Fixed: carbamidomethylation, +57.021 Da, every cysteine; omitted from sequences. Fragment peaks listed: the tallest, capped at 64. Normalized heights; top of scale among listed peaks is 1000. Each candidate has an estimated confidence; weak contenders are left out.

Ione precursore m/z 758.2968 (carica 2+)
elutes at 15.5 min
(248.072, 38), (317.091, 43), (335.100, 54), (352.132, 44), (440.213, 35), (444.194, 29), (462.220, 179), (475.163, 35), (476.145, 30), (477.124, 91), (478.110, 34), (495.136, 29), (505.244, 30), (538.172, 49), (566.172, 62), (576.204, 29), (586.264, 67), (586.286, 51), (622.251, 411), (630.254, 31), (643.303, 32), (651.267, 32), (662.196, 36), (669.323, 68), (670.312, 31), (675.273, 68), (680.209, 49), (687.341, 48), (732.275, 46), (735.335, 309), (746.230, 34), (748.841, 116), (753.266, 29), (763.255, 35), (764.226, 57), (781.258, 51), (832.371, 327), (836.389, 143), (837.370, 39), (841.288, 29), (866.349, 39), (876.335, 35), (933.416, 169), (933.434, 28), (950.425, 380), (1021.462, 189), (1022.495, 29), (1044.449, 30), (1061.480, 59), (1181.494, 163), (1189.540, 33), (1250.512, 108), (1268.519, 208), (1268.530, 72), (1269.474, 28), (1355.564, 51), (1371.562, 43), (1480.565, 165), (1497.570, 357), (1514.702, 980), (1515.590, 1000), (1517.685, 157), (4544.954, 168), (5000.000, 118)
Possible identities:
- CSSCANTLCDAEK	confident
Elemental formula: C56H94N18O25S3; Monoisotopic mass: 1514.5800 Da; Bond coverage: 9 of 12; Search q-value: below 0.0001; Neutral mass: 1514.579 Da; Residues the ladder does not order: D10-K13
Peak identities: 1515.59 = prec | 622.25 = y5 | 950.43 = y8 | 735.34 = y6 | 1021.46 = y9 | 462.22 = y4 | 933.42 = y8-NH3 | 1181.49 = y10 | 836.39 = y7 | 1250.51 = y11-H2O | 477.12 = b4-H2O | 1268.53 = y11 | 566.17 = b5 | 764.23 = b7-NH3 | 335.10 = b3 | 1355.56 = y12 | 781.26 = b7 | 680.21 = b6 | 538.17 = a5 | 317.09 = b3-H2O | 248.07 = b2 | 662.20 = b6-H2O | 876.34 = b8-H2O | 763.26 = b7-H2O | 476.15 = internal CDAE | 495.14 = b4 | 753.27 = a7

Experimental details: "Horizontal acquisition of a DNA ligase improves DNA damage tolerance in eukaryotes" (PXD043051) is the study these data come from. Sample species: Adineta vaga. Sample details: material: whole animal soluble protein extract. Peptides were produced with trypsin as the protease. Acquisition instrument: timsTOF Pro.